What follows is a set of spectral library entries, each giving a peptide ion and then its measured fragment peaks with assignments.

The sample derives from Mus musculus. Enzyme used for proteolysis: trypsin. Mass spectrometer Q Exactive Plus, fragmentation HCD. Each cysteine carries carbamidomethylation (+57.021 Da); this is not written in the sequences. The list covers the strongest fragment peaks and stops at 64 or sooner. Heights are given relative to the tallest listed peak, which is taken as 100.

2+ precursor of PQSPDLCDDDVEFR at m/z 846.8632
120.081 24 immonium F
129.102 15
130.086 9
136.075 53
147.112 12
157.097 4 internal-SP-28
157.133 37
175.119 19 y1
185.092 8 internal-SP
185.128 14
191.117 7
198.087 7 internal-QS-18
198.123 28 a2
209.092 4 b2-17
213.087 12 internal-PD
216.098 16 internal-QS
219.112 21
226.082 8
226.118 94 b2
244.092 10
250.118 4
262.140 8
278.113 11
282.108 8 internal-SPD-18
283.142 8
285.156 4 a3
290.149 21
296.124 8 b3-17
300.118 12 internal-SPD
313.150 68 b3
322.187 39 y2
375.223 10
405.209 8
451.230 10 y3
488.220 7
525.225 4 b5
550.298 36 y4
606.298 26
665.321 31 y5
690.790 19 y11^2+
734.309 8 y12^2+
734.809 9 y12^2+ isotope
780.351 23 y6
783.476 7
789.331 9 y13-18^2+
829.347 9
837.343 11
838.343 12 parent-17^2+
888.469 8
895.378 25 y7
922.510 18
965.402 8
1055.409 48 y8
1076.428 10
1168.490 50 y9
1177.019 7
1240.522 11
1283.523 23 y10
1284.510 14
1380.573 100 y11
1449.610 4
1451.623 4
1467.603 74 y12
1578.634 8 y13-17
Reliability: 99%

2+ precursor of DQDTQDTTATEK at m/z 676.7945
98.024 5
101.072 5 immonium Q
102.056 4 immonium E
115.051 6
123.280 3
129.066 12
129.103 11 y1-18
130.087 9 y1-17
133.061 100
147.113 18 y1
181.061 7
184.072 7
189.087 4 internal-DT-28
199.072 7 internal-DT-18
209.056 13
210.041 6
216.098 11 a2
217.082 14 internal-DT
226.083 20 b2-18
227.067 40 b2-17
230.114 4 internal-TQ
244.093 77 b2
252.098 5
258.146 12 y2-18
270.109 4
276.156 15 y2
282.073 12
300.121 4
310.104 4
324.084 13
327.131 10 internal-QDT-18
328.113 8
341.109 6 b3-18
342.094 22 b3-17
345.142 9 internal-QDT
359.121 28 b3
377.204 36 y3
397.137 4
425.132 10
430.232 5 y4-18
442.157 9 b4-18
443.141 7 b4-17
448.242 25 y4
460.170 16 b4
460.242 4
546.248 5 y10-18^2+
549.289 25 y5
583.242 4
600.263 3
601.253 5
610.277 4 y11-18^2+
650.342 37 y6
650.766 6
659.279 6
715.290 4
747.353 8 y7-18
765.364 59 y7
875.413 8 y8-18
876.397 27 y8-17
893.423 33 y8
976.461 6 y9-18
994.472 47 y9
1091.486 17 y10-18
1109.499 70 y10
Reliability: 99%